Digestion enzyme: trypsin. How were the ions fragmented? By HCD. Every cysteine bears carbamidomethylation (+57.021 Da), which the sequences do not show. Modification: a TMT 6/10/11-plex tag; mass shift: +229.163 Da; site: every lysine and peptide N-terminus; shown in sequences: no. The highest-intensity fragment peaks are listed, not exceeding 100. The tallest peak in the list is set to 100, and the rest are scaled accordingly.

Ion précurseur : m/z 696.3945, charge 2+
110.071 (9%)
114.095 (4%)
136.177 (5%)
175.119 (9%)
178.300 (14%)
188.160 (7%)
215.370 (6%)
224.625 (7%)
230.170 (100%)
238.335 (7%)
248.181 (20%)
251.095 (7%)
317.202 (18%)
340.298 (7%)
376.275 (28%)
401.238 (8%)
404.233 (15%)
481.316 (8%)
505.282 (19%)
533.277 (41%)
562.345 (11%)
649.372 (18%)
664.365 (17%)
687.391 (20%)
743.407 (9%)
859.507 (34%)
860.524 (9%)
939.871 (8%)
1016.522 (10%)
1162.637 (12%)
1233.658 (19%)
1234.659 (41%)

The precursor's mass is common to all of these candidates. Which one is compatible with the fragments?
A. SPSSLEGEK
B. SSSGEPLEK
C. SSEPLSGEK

Answer: C, SSEPLSGEK. How many b and y ions does each candidate match? 4 for A, 4 for B and 8 for C.

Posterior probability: 99%
Assigned peaks: 376.275 = y1; 562.345 = y3; 649.372 = y4; 859.507 = y6; 317.202 = b1; 404.233 = b2; 533.277 = b3; 743.407 = b5; 505.282 = a3; 687.391 = prec-H2O^2; 230.170 = whole tag